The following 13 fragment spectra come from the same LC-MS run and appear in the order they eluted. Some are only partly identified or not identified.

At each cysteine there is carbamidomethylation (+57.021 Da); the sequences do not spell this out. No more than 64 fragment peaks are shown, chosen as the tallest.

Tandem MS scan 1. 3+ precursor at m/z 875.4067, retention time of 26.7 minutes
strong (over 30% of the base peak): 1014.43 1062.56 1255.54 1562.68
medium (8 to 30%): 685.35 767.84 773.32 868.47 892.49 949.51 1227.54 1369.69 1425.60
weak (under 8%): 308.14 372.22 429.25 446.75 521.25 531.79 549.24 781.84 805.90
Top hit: GDRGENGSP(+15.99)GAP(+15.99)GAP(+15.99)GHP(+15.99)GPP(+15.99)GPVGPAGK (doubtful)
Ion assignments: 308.14 (internal-P(+15.99)GH), 372.22 (y4), 429.25 (y5), 446.75 (y10++), 531.79 (y12++), 549.24 (internal-P(+15.99)GAP(+15.99)GH), 685.35 (y15++), 773.32 (b8), 781.84 (b17++), 805.90 (y18++), 892.49 (y10), 949.51 (y11), 1014.43 (b11), 1062.56 (y12), 1227.54 (a14), 1255.54 (b14), 1369.69 (y15), 1425.60 (b16), 1562.68 (b17)

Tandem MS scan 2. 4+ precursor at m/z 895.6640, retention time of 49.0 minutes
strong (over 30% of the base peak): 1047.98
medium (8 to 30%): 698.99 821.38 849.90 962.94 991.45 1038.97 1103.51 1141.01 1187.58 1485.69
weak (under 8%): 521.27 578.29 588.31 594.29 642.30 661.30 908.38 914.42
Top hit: GPP(+15.99)GPVGP(+15.99)PGSNGPVGEP(+15.99)GPEGPAGNDGTP(+15.99)GRDGAVGER (doubtful); or GP(+15.99)PGPVGPP(+15.99)GSNGPVGEP(+15.99)GPEGPAGNDGTP(+15.99)GRDGAVGER (doubtful)
Ion assignments (top candidate): 521.27 (b6), 578.29 (b7), 588.31 (y6), 594.29 (y12++), 642.30 (y20+++), 661.30 (y21+++), 698.99 (y22+++), 821.38 (y17++), 849.90 (y18++), 914.42 (y19++), 962.94 (y20++), 991.45 (y21++), 1038.97 (y22-H2O++), 1047.98 (y22++), 1103.51 (b13), 1141.01 (y24++), 1187.58 (y12), 1485.69 (b17)

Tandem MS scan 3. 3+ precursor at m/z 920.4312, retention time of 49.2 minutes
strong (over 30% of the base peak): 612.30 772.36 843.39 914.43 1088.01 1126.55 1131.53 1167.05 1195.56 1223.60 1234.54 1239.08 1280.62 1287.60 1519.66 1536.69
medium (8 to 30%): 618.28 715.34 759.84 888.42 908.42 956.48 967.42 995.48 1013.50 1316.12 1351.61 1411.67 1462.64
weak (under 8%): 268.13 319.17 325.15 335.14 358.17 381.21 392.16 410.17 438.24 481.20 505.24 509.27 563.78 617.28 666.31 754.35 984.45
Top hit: QGPSGASGERGPP(+15.99)GPMGPP(+15.99)GLAGPP(+15.99)GESGR (leaning)
Ion assignments: 268.13 (internal-GPP(+15.99)), 319.17 (y3), 325.15 (internal-GPP(+15.99)G), 358.17 (y7++), 381.21 (internal-PP(+15.99)GL), 410.17 (b5-NH3), 481.20 (b6-NH3), 505.24 (y5), 509.27 (internal-PP(+15.99)GLAG), 563.78 (y12++), 612.30 (y13++), 618.28 (y6), 666.31 (b15-NH3++), 715.34 (y7), 754.35 (y8-H2O), 759.84 (b17-H2O++), 772.36 (y8), 843.39 (y9), 888.42 (y19++), 908.42 (y20-NH3++), 914.43 (prec-H2O+++), 956.48 (y10), 967.42 (b11-NH3), 984.45 (b11), 995.48 (y11-H2O), 1013.50 (y11), 1088.01 (y23++), 1126.55 (y12), 1131.53 (y24++), 1167.05 (y25++), 1195.56 (y26++), 1223.60 (y13), 1234.54 (b14-NH3), 1239.08 (y27++), 1280.62 (y14), 1287.60 (y28++), 1316.12 (y29++), 1411.67 (y15), 1462.64 (b16-NH3), 1519.66 (b17-NH3), 1536.69 (b17)

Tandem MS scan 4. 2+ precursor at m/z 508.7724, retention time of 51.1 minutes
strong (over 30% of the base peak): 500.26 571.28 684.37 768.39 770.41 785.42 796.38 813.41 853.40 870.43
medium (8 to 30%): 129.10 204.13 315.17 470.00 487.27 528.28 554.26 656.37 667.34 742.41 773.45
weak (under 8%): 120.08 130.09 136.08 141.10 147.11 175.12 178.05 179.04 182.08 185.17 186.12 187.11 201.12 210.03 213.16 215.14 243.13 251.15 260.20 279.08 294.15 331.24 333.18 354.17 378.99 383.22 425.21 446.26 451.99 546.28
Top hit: (+43.01)-LREEIEGK (fairly confident)
Mods: carbamylation on the N-terminus
Theoretical neutral mass: 1015.5298 Da
Mass error: +0.4 ppm
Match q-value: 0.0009
Source protein: Periostin (POSTN, Q15063)
Ion assignments: 129.10 (a1), 130.09 (y1-NH3), 147.11 (y1), 186.12 (y2-H2O), 187.11 (y2-NH3), 204.13 (y2), 215.14 (internal-EI-CO), 243.13 (internal-EI), 315.17 (y3-H2O), 333.18 (y3), 425.21 (b3-NH3), 446.26 (y4), 500.26 (prec-NH3++), 528.28 (internal-REEI), 554.26 (b4-NH3), 571.28 (b4), 656.37 (a5), 667.34 (b5-NH3), 684.37 (b5), 785.42 (a6), 796.38 (b6-NH3), 813.41 (b6), 853.40 (b7-NH3), 870.43 (b7)

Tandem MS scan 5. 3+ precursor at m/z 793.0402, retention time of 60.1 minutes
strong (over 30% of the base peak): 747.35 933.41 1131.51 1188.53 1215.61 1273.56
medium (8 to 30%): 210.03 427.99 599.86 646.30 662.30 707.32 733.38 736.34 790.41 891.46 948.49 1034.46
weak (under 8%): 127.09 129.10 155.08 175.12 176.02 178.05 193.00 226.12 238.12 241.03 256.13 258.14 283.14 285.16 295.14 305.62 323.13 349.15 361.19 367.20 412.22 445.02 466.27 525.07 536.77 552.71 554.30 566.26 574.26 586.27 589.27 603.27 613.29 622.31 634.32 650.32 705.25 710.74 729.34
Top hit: TGPP(+15.99)GPP(+15.99)GVVGP(+15.99)QGPTGETGPMGER (tentative)
Ion assignments: 127.09 (internal-GP-CO), 155.08 (internal-GP), 175.12 (y1), 238.12 (b3-H2O), 256.13 (b3), 283.14 (internal-QGP), 295.14 (y5++), 361.19 (y3), 367.20 (internal-PP(+15.99)GV), 466.27 (internal-PP(+15.99)GVV), 566.26 (y11++), 589.27 (y5), 646.30 (y6), 729.34 (y7-H2O), 747.35 (y7), 891.46 (b10), 933.41 (y9), 948.49 (b11), 1034.46 (y10), 1131.51 (y11), 1188.53 (y12)

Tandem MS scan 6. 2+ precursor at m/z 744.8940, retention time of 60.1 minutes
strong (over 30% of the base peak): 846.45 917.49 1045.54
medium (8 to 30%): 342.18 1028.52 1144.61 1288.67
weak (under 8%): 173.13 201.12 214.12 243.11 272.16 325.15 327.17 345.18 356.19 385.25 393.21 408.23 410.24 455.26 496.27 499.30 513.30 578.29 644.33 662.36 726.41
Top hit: SLGSVQAPSYGARPV (confident)
Mods: none
Theoretical neutral mass: 1487.7732 Da
Mass error: +0.1 ppm
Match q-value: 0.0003
Source protein: Keratin, type I cytoskeletal 18 (KRT18, P05783)
Ion assignments: 173.13 (a2), 201.12 (b2), 327.17 (b4-H2O), 345.18 (b4), 499.30 (y5), 662.36 (y6), 846.45 (y8), 917.49 (y9), 1028.52 (y10-NH3), 1045.54 (y10), 1144.61 (y11), 1288.67 (y13)

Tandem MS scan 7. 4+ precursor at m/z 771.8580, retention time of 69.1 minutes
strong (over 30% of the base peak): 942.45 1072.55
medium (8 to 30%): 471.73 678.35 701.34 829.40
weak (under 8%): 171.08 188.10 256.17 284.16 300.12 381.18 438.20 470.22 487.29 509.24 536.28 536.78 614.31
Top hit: GLP(+15.99)GPP(+15.99)GAPGPQGFQGPP(+15.99)GEP(+15.99)GEP(+15.99)GASGPMGPR (doubtful); or GLP(+15.99)GPP(+15.99)GAP(+15.99)GPQGFQGPPGEP(+15.99)GEP(+15.99)GASGPMGPR (doubtful)
Ion assignments (top candidate): 171.08 (internal-P(+15.99)G), 256.17 (a3), 284.16 (b3), 300.12 (internal-P(+15.99)GE), 381.18 (internal-P(+15.99)GPP(+15.99)), 438.20 (internal-P(+15.99)GPP(+15.99)G), 471.73 (y10++), 509.24 (internal-P(+15.99)GPP(+15.99)GA), 614.31 (y6), 701.34 (y7), 829.40 (y9), 942.45 (y10)

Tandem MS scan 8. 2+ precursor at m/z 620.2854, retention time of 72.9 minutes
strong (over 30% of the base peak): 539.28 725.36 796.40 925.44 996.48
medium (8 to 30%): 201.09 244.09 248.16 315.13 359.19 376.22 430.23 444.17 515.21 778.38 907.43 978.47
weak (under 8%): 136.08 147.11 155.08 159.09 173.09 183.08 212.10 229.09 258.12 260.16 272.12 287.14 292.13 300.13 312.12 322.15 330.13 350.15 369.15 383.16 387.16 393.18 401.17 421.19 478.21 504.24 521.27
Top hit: (+43.01)-AEAEAWYQTK (fairly confident)
Mods: carbamylation on the N-terminus
Theoretical neutral mass: 1238.5568 Da
Mass error: -0.4 ppm
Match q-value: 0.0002
Ion assignments: 136.08 (imm Y), 147.11 (y1), 159.09 (imm W), 173.09 (internal-EA-CO), 183.08 (internal-EA-H2O), 201.09 (internal-EA), 244.09 (b2), 248.16 (y2), 258.12 (internal-AW), 272.12 (internal-AEA), 287.14 (a3), 292.13 (internal-YQ), 312.12 (internal-EAE-H2O), 315.13 (b3), 322.15 (internal-WY-CO), 330.13 (internal-EAE), 350.15 (internal-WY), 359.19 (y3-NH3), 369.15 (internal-EAW-H2O), 376.22 (y3), 387.16 (internal-EAW), 393.18 (internal-YQT), 401.17 (internal-EAEA), 421.19 (internal-AWY), 444.17 (b4), 478.21 (internal-WYQ), 515.21 (b5), 521.27 (y4-H2O), 539.28 (y4), 725.36 (y5), 778.38 (y6-H2O), 796.40 (y6), 907.43 (y7-H2O), 925.44 (y7), 978.47 (y8-H2O), 996.48 (y8)

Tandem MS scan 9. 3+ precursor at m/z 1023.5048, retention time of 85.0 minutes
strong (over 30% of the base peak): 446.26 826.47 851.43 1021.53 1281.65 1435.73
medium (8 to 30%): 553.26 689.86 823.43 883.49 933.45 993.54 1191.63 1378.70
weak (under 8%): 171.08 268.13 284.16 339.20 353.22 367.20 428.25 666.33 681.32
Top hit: GIP(+15.99)GPVGEQGLP(+15.99)GAAGQDGPP(+15.99)GPMGP(+15.99)P(+15.99)GLP(+15.99)GLK (doubtful)
Ion assignments: 171.08 (internal-P(+15.99)G), 268.13 (internal-P(+15.99)GP), 284.16 (b3), 367.20 (internal-P(+15.99)GPV), 689.86 (y14++), 823.43 (a9), 826.47 (y8), 851.43 (b9), 883.49 (y9), 1021.53 (b11), 1281.65 (y13), 1378.70 (y14), 1435.73 (y15)

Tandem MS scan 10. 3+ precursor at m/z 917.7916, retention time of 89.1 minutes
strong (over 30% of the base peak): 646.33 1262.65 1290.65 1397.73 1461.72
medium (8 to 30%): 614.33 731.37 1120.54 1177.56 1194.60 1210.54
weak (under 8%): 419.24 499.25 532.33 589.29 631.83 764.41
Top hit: GPP(+15.99)GRP(+15.99)GLP(+15.99)GADGLP(+15.99)GPP(+15.99)GTM(+15.99)LMLPFR (doubtful)
Ion assignments: 419.24 (y3), 532.33 (y4), 589.29 (b13++), 614.33 (y11-CH4SO++), 646.33 (y11++), 731.37 (y13++), 764.41 (b8), 1120.54 (b12), 1177.56 (b13), 1194.60 (y10), 1262.65 (a14), 1290.65 (b14), 1397.73 (y13-CH4SO), 1461.72 (y13)

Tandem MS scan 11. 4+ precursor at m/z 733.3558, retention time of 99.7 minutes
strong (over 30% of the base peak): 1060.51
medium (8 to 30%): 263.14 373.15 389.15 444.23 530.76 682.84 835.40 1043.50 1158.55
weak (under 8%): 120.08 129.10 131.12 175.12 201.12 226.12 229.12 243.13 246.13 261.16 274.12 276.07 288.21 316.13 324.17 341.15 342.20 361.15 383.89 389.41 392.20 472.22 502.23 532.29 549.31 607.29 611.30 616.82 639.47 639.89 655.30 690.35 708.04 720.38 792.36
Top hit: ICDLLVANNHFAHFFAPQN(+0.98)LTNMNK (fairly confident)
Mods: deamidation on N19
Theoretical neutral mass: 2929.4004 Da
Mass error: -2.1 ppm
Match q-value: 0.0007
Source protein: Inter-alpha-trypsin inhibitor heavy chain H1 (ITIH1, P19827)
Ion assignments: 120.08 (imm F), 129.10 (y1-H2O), 201.12 (internal-DL-CO), 226.12 (internal-PQ), 229.12 (internal-DL), 246.13 (a2), 261.16 (y2), 274.12 (b2), 276.07 (internal-CD), 341.15 (internal-PQN(+0.98)), 342.20 (internal-DLL), 361.15 (a3), 389.15 (b3), 392.20 (y3), 444.23 (internal-FAPQ), 502.23 (b4), 530.76 (y9++), 607.29 (y5), 720.38 (y6), 835.40 (y7), 1060.51 (y9), 1158.55 (y20++)

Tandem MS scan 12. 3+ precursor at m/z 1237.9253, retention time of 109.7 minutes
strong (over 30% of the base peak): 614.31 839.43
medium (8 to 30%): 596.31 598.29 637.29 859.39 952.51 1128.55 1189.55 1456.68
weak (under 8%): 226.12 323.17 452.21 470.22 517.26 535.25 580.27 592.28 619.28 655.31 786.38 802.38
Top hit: TGDAGPVGPP(+15.99)GPP(+15.99)GP(+15.99)PGPPGPPSAGFDFSFLPQPP(+15.99)QEK (doubtful); or TGDAGPVGP(+15.99)P(+15.99)GPPGPP(+15.99)GPPGPPSAGFDFSFLPQPP(+15.99)QEK (doubtful)
Ion assignments (top candidate): 226.12 (internal-PQ), 323.17 (internal-PQP), 517.26 (y4), 535.25 (internal-PP(+15.99)GPP(+15.99)G), 580.27 (b7-H2O), 596.31 (y5-H2O), 598.29 (b7), 614.31 (y5), 637.29 (b8-H2O), 655.31 (b8), 839.43 (y7), 952.51 (y8), 1128.55 (y21++), 1189.55 (b14), 1456.68 (b17)

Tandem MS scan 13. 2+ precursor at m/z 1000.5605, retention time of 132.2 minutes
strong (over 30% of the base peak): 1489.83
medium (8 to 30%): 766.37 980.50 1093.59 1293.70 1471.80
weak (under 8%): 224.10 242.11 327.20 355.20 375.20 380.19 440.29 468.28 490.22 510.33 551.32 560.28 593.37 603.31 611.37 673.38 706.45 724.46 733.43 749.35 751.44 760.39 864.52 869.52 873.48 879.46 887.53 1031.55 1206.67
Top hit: (+43.01)-LPSGLPVSLLTLYLDNNK (leaning)
Ion assignments: 224.10 (internal-PSG-H2O), 242.11 (internal-PSG), 355.20 (internal-PSGL), 375.20 (y3), 380.19 (b4-H2O), 490.22 (y4), 510.33 (internal-PVSLL), 551.32 (internal-PSGLPV), 603.31 (y5), 611.37 (internal-PVSLLT), 749.35 (y6-NH3), 766.37 (y6), 879.46 (y7), 980.50 (y8), 1093.59 (y9), 1206.67 (y10), 1293.70 (y11), 1471.80 (y13-H2O), 1489.83 (y13)

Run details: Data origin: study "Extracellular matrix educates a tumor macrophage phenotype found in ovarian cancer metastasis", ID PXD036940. Sample source (organism): Homo sapiens. The study asks whether the tumor extracellular matrix directly educates tumor-associated macrophage phenotypes in ovarian cancer omental metastasis. Patient metastatic tissues were decellularized, and their ECM composition was profiled by ECM-focused proteomics; these profiles were grouped into ECM composition groups and related to disease score and immune cell counts. Monocytes were then cultured on the decellularized tissues. Conditions of this sample: clinical group: ovarian cancer metastasis; extract: ECM enrichment, urea solubilization, trypsin digest. Protein cleavage by trypsin. Run on Q Exactive.